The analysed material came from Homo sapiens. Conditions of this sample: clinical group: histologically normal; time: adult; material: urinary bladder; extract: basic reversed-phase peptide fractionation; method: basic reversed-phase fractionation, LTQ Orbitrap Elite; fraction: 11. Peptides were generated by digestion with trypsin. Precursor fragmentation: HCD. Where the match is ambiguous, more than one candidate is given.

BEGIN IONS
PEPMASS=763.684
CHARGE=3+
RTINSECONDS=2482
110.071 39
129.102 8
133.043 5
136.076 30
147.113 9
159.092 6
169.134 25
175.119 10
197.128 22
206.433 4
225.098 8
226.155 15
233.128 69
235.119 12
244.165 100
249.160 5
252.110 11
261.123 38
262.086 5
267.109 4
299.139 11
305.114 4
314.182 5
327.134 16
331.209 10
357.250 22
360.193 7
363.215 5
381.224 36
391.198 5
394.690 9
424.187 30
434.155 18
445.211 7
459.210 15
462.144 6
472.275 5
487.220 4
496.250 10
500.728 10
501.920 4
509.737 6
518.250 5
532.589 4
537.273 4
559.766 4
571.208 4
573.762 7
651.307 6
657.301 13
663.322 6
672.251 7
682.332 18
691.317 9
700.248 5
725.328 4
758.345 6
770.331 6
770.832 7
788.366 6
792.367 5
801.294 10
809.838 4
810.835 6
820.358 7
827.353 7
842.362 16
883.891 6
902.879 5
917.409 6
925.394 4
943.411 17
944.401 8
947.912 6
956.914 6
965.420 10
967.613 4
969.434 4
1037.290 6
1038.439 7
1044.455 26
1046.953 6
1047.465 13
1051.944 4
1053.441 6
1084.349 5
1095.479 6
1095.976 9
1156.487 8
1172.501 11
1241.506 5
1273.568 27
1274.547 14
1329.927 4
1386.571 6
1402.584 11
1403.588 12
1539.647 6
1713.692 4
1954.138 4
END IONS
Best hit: VPYYINHETQTTC(+57.02)WDHPK, fair, 65%; VPYYINHQ(+0.98)TQTTC(+57.02)WDHPK, speculative, 20%
Precursor neutral mass: 2288.030 Da
Labelled peaks, assuming the first:
ion	m/z
imm. H	110.071
y1-H2O	129.102
imm. C(cam)	133.043
imm. Y	136.076
y1	147.113
imm. W	159.092
a2	169.134
b2	197.128
y2-H2O	226.155
internal-PY-CO	233.128
internal-HP	235.119
y2	244.165
internal-NH	252.110
internal-PY	261.123
internal-TC(+57.02)	262.086
internal-HE	267.109
internal-YY-CO	299.139
internal-YY	327.134
b3	360.193
y3-H2O	363.215
y3	381.224
internal-YIN	391.198
internal-PYY	424.187
internal-C(+57.02)WD	462.144
y4	496.250
internal-PYYI	537.273
y5	682.332
y12 2+	770.331
y12 2+ M+1	770.832
internal-PYYINH	788.366
y13 2+	827.353
y6	842.362
y14 2+	883.891
y7-H2O	925.394
y7	943.411
y15-NH3 2+	956.914
y15 2+	965.420
y16-NH3 2+	1038.439
y8	1044.455
y16 2+	1046.953
y17 2+	1095.479
y17 2+ M+1	1095.976
y9	1172.501
y10	1273.568
y11	1402.584
y11 M+1	1403.588
y12	1539.647